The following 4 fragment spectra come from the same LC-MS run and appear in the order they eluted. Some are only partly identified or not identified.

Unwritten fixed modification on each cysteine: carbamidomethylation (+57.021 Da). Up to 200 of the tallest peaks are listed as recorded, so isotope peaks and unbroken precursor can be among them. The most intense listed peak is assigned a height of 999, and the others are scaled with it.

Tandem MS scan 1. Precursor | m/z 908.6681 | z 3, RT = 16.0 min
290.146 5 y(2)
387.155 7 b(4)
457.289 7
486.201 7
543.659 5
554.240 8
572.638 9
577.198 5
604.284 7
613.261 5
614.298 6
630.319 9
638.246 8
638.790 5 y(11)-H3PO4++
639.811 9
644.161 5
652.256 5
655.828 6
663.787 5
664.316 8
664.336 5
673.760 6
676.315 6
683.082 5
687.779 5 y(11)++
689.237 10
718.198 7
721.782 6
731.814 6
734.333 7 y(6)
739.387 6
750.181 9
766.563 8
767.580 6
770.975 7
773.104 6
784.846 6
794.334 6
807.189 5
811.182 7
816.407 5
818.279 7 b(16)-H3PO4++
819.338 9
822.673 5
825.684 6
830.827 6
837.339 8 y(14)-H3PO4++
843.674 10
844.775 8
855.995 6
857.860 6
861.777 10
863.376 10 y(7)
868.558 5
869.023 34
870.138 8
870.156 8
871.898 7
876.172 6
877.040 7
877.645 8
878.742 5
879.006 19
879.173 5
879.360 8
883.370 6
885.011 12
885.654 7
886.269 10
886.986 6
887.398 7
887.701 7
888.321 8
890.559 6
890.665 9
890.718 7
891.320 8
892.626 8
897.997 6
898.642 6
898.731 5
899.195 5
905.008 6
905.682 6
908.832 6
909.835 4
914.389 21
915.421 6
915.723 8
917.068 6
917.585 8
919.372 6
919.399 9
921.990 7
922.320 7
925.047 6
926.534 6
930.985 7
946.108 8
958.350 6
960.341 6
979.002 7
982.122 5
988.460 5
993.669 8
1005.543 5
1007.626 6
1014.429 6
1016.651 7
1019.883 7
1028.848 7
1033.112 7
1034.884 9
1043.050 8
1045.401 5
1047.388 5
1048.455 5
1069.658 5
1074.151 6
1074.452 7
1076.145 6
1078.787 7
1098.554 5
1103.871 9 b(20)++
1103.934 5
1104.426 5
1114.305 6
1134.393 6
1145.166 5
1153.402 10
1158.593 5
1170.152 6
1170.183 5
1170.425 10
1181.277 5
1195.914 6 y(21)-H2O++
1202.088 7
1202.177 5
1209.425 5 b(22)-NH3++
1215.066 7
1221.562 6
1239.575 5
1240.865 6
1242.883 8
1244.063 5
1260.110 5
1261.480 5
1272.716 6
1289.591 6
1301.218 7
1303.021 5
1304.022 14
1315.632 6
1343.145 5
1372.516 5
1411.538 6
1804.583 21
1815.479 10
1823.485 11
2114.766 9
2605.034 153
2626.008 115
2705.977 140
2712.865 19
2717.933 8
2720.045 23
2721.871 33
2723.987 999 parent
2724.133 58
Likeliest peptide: EGEAAGGDHETES[Phospho]TS[Phospho]DKETDIDDR
Assignment confidence: 0.15
Lower-ranked matches: EGEAAGGDHET[Phospho]ESTS[Phospho]DKETDIDDR - 0.10; EGEAAGGDHETEST[Phospho]S[Phospho]DKETDIDDR - 0.10; EGEAAGGDHET[Phospho]ES[Phospho]TSDKETDIDDR - 0.10

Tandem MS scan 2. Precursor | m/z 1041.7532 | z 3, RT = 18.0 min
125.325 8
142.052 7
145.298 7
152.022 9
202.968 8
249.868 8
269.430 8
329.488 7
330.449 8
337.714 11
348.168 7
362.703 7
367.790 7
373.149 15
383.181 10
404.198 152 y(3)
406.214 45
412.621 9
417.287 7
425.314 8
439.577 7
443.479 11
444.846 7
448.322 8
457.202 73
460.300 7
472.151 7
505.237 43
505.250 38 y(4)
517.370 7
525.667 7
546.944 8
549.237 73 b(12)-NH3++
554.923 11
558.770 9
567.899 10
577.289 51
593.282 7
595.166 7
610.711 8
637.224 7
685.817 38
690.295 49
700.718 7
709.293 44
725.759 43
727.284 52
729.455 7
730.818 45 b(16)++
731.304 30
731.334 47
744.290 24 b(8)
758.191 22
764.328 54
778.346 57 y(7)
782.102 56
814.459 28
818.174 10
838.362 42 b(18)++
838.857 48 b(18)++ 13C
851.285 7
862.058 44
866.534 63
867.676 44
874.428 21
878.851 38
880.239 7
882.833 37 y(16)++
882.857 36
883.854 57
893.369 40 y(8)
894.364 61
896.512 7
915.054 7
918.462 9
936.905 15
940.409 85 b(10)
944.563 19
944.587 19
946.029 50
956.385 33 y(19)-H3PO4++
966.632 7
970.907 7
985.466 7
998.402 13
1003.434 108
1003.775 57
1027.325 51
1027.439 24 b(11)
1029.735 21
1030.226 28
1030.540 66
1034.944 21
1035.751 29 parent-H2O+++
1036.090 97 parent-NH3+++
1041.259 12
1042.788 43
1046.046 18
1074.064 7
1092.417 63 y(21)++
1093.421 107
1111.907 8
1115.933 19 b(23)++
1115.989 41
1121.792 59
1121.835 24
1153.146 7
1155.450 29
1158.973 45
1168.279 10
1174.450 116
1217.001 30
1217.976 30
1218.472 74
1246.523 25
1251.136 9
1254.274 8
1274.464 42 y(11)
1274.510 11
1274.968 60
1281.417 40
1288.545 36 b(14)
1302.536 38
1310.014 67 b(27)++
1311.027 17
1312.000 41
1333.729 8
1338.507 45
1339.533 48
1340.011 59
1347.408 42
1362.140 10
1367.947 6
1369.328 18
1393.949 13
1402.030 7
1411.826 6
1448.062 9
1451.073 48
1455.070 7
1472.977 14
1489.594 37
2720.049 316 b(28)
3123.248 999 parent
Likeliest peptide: HSSNSSSGPVSSSSATQSSSS[Phospho]DVDSDATPCK
Assignment confidence: 0.80

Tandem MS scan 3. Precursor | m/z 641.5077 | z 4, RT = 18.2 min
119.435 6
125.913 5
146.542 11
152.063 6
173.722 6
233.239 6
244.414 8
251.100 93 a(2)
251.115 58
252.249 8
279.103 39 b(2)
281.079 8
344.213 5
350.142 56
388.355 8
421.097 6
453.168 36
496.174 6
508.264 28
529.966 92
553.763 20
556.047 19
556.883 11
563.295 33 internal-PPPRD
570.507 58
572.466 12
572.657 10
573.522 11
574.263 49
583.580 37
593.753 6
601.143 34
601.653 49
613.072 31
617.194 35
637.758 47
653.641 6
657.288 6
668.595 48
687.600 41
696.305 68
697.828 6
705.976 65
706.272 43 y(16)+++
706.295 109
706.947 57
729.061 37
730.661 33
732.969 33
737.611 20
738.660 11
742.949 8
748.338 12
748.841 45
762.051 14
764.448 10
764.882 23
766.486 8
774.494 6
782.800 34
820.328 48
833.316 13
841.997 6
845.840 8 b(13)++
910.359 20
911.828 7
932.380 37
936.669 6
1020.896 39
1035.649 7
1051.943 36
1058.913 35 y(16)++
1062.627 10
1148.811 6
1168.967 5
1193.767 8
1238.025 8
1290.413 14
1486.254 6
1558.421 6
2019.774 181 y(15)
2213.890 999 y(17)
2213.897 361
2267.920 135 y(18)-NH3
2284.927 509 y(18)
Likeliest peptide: DYAPPPRDY[Phospho]TYRDY[Phospho]GHSSSR
Assignment confidence: 0.20
Lower-ranked matches: DYAPPPRDYTY[Phospho]RDY[Phospho]GHSSSR - 0.15; DYAPPPRDY[Phospho]TY[Phospho]RDYGHSSSR - 0.15

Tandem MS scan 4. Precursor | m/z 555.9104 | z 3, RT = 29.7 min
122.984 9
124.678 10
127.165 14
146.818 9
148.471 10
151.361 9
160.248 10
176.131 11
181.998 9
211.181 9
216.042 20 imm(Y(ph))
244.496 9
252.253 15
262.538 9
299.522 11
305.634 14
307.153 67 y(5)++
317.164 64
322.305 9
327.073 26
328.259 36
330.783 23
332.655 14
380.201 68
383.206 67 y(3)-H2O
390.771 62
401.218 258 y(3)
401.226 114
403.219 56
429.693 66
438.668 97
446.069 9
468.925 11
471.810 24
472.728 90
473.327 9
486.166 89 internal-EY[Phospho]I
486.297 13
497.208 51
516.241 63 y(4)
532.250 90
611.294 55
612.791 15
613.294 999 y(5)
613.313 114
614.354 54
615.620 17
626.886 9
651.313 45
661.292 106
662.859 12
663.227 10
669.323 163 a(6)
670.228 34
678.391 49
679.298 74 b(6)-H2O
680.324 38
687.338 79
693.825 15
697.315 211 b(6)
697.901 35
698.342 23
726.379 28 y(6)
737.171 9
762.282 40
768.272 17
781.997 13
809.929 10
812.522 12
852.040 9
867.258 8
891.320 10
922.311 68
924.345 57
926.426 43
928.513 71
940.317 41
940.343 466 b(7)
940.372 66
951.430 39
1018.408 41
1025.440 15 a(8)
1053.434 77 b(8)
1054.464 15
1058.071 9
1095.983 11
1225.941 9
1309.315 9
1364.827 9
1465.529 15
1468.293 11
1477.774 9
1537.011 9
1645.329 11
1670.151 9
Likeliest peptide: HELSTEY[Phospho]IPDPER
Assignment confidence: 0.90
Calculated monoisotopic mass: 1664.7083 Da | Order not fixed by the main ion series: H1-E6, P11-R13

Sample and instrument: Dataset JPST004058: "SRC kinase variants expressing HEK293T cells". Organism: Homo sapiens. The sample: strain: HEK293T; material: cell lysate; extract: TiO2 phosphopeptide enrichment. Protease used: trypsin.